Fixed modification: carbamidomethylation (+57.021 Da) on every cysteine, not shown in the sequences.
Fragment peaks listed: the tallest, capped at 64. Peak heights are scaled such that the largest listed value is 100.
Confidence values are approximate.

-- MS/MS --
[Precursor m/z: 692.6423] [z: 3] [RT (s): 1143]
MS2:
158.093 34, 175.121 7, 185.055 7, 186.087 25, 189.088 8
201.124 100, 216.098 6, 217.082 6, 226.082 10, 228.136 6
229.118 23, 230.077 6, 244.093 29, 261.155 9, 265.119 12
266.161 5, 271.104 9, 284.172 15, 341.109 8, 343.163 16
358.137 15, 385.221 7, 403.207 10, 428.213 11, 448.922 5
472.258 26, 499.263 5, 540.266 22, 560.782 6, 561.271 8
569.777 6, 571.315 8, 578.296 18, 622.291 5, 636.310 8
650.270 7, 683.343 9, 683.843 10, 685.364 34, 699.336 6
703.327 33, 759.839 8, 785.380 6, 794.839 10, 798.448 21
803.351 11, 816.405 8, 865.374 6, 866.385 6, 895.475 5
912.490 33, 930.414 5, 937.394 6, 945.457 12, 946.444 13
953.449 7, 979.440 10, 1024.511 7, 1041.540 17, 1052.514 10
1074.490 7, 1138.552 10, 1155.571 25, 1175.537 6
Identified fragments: 158.093 a2, 175.121 y1, 186.087 b2, 226.082 b3-17, 244.093 internal-AGD, 341.109 b4-17, 358.137 b4, 403.207 y3, 540.266 y4, 703.327 y5, 759.839 y12^2+, 794.839 y13-17^2+, 803.351 y13^2+, 816.405 y6, 937.394 y16-17^2+, 945.457 y7, 1074.490 y8, 1175.537 y9
Candidate sequences:
1. NAGDLSNDNTEEIYHNNR: very strong
Chemical formula: C83H126N28O35
Mass error: +5.3 ppm
Bonds covered: 12 of 17
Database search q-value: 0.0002
Observed mass: 2074.905 Da
Stretches of unproven order: N1-A2, G3-D4, N7-N9

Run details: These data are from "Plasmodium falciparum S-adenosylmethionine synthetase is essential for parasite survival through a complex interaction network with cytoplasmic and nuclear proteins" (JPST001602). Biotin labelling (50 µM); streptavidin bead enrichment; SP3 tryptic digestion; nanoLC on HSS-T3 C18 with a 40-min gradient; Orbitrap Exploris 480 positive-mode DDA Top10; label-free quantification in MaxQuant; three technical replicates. Experimental condition: organism: Plasmodium falciparum; strain: NF54; extract: streptavidin pull-down of biotinylated proteins; method: nanoLC-MS/MS Orbitrap Exploris 480 DDA positive mode. Protein cleavage by trypsin. Fragmented using HCD.